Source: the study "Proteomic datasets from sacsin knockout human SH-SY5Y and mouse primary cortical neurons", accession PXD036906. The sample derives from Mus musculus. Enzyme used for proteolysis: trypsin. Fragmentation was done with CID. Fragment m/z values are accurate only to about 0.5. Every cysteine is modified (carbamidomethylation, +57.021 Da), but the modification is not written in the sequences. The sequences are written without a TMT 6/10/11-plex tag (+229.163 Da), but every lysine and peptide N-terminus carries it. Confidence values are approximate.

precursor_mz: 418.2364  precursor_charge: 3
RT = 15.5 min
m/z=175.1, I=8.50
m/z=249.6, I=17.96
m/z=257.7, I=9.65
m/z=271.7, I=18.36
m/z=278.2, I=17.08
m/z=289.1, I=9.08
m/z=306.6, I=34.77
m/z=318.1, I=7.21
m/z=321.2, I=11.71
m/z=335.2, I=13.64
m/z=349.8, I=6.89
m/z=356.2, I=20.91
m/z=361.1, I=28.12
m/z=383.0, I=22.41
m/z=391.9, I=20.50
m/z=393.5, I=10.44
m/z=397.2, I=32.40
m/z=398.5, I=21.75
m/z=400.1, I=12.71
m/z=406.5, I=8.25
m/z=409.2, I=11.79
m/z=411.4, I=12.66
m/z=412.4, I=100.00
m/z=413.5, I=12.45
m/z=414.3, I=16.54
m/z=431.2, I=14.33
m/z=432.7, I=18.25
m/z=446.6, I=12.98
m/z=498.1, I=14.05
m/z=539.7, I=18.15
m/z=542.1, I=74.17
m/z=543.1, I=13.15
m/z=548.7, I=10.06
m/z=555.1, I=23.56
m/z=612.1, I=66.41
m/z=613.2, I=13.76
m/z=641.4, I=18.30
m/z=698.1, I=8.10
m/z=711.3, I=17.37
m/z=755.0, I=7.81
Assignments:
y1	175.1
y4²⁺	249.6
y5²⁺	278.2
y6²⁺	306.6
y9³⁺	318.1
b5²⁺	349.8
y7²⁺	356.2
y3	361.1
precursor-H2O³⁺	412.4
b2	414.3
b7²⁺	446.6
y4	498.1
b9²⁺	539.7
b3	542.1
b3+i	543.1
y5	555.1
y6	612.1
y6+i	613.2
b4	641.4
y7	711.3
Candidates: {"ALQVGGHGER": "secure"}
PTMs: only the fixed ones | Molecular formula: C50[13C]4H90N17[15N]O16 | Intensity explained: 65%